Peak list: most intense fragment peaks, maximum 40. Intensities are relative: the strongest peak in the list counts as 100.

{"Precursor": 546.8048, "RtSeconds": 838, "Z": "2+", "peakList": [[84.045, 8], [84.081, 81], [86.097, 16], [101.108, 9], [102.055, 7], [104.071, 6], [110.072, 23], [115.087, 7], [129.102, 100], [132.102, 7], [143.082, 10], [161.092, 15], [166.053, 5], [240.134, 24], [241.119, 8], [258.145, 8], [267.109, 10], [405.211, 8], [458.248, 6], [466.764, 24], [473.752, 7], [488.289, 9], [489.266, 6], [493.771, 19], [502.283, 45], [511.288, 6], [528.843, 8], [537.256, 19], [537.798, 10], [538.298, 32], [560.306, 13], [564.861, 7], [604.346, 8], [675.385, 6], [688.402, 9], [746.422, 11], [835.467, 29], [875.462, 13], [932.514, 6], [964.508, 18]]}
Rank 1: KEFKAKEAAA
Confidence: almost certain
Share of listed intensity explained: 62%
Bonds covered: 7 of 9
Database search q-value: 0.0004
Source protein: V-type proton ATPase subunit G 1 (ATP6V1G1, O75348)
Taxon: Homo sapiens
Precursor neutral mass: 1091.595 Da
Peak identities:
imm. E-H2O 84.05
imm. K-NH3 84.08
a1 101.11
imm. E 102.06
y2-H2O 143.08
y2 161.09
b2-H2O 240.13
b2-NH3 241.12
b2 258.15
b3 405.21
b8-NH3++ 458.25
b8++ 466.76
y9-H2O++ 473.75
y5 489.27
b9-NH3++ 493.77
b9++ 502.28
parent-H2O++ 537.80
parent-NH3++ 538.30
y6 560.31
b5 604.35
y7 688.40
y8 835.47
b8 932.51
y9 964.51

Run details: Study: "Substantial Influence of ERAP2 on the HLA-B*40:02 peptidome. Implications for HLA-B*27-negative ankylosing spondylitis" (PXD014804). The sample derives from Homo sapiens. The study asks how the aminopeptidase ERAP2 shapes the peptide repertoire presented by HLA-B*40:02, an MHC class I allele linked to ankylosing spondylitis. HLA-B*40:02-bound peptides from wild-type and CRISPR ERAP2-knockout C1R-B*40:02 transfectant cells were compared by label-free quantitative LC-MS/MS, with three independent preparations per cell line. HLA class I peptides immunopurified from 1x10^9 cells with W6/32 antibody, eluted with 1% TFA, 5 kDa filtered; Reprosil C18-Aqua capillary column, 180 min 7-40% acetonitrile gradient, Q Exactive Plus data-dependent MS/MS. The peptides went into the measurement without being digested by a protease. Tandem mass spectra were obtained by HCD.